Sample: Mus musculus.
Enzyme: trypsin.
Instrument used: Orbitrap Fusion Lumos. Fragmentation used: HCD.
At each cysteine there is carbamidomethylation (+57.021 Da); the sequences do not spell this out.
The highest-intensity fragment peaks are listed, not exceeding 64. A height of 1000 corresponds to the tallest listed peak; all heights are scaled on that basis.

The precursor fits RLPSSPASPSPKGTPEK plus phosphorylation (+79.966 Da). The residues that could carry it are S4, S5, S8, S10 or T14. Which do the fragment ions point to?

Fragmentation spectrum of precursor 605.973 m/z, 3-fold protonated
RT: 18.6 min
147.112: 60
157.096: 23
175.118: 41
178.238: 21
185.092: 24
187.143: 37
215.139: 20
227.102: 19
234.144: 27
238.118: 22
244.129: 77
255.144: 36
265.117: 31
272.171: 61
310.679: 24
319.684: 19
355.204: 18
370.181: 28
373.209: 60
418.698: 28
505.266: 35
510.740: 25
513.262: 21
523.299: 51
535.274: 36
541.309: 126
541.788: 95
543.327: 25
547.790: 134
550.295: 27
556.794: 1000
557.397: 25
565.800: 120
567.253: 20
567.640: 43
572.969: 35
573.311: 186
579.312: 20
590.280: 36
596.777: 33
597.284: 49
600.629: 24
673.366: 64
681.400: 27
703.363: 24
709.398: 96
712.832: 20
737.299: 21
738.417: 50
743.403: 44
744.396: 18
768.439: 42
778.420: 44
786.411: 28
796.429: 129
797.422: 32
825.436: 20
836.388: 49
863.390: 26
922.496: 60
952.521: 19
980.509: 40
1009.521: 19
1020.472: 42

With the modification at T14, the peptide reads RLPSSPASPSPKGT(+79.97)PEK. T14 accounts for y7(2+) at 418.698, y7 at 836.388 and b10 at 980.509, which S10 cannot do. Supporting ion data: b8 at 796.429, y7 at 836.388 and y9 at 1020.472. Fit: T14, not S8. The signal assigned to b5 at 541.309, b7 at 709.398 and b8 at 796.429 is compatible with T14 and not with S5.

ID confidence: almost certain, 99%
Fragment annotation:
147.112  y1
175.118  b3-H2O(2+)
310.679  b6-H2O(2+)
319.684  b6(2+)
355.204  b7(2+)
373.209  y3
418.698  y7(2+)
505.266  y10-H3PO4(2+)
510.740  y9(2+)
513.262  y5-H3PO4
523.299  b5-H2O
541.309  b5
573.311  precursor-H3PO4(3+)
673.366  b14-H3PO4(2+)
681.400  a7
709.398  b7
738.417  y7-H3PO4
768.439  a8
778.420  b8-H2O
786.411  b16-H3PO4(2+)
796.429  b8
825.436  y8-H3PO4
836.388  y7
922.496  y9-H3PO4
952.521  a10
980.509  b10
1009.521  y10-H3PO4
1020.472  y9